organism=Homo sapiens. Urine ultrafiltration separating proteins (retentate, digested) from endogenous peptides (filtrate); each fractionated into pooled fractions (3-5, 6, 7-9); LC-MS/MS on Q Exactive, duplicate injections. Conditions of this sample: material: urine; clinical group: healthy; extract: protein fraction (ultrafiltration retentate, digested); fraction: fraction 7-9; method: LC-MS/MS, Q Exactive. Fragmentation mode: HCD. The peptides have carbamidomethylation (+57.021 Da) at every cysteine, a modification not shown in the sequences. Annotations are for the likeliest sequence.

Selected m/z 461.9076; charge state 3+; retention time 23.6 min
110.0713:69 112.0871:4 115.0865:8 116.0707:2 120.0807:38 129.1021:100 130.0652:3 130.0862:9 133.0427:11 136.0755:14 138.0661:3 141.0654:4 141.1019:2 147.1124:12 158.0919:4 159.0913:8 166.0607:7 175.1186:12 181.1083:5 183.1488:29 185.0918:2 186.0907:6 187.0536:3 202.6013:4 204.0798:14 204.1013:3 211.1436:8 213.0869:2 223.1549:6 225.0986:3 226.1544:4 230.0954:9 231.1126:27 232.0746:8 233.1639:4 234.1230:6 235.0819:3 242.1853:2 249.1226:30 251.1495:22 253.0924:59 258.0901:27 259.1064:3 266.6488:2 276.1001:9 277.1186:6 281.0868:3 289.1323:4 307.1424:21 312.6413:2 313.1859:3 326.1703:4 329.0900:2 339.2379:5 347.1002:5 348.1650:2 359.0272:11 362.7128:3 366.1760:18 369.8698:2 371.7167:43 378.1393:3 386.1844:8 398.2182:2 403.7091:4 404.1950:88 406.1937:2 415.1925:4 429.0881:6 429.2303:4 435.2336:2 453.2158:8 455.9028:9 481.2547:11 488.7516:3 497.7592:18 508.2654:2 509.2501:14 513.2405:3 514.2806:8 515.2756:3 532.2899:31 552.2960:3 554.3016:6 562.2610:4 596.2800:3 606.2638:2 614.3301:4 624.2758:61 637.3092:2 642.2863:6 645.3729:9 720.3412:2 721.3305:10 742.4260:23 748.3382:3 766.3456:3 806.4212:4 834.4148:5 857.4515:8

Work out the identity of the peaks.
147.11 y1 +K, 307.14 y2 +C, 404.20 y3 +P, 202.60 y3++, 532.29 y4 +K, 266.65 y4++, 645.37 y5 +I, 742.43 y6 +P, 371.72 y6++, 857.45 y7 +D, 429.23 y7++, 497.76 y8++ +H, 554.30 y9++ +L, 369.87 y9+++, 277.12 b2 +EF, 642.29 b5 +LHD, 129.10 y1-H2O, 130.09 y1-NH3, 289.13 y2-H2O, 386.18 y3-H2O, 514.28 y4-H2O, 488.75 y8-H2O++, 259.11 b2-H2O, 509.25 b4-H2O, 624.28 b5-H2O, 312.64 b5-H2O++, 721.33 b6-H2O, 834.41 b7-H2O, 249.12 a2, 455.90 precursor-H2O+++, 183.15 PI-CO internal, 185.09 DP-CO internal, 211.14 PI internal, 213.09 DP internal, 223.15 LH-CO internal, 225.10 HD-CO internal, 226.15 KP internal, 230.10 PC-CO internal, 242.19 IK internal, 251.15 LH internal, 253.09 HD internal, 258.09 PC internal, 326.17 DPI internal, 339.24 PIK internal, 366.18 LHD internal, 398.22 FLH internal, 513.24 FLHD internal, 110.07 H immonium, 120.08 F immonium, 133.04 C(cam) immonium

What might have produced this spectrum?
EFLHDPIKPCK
Certainty: confident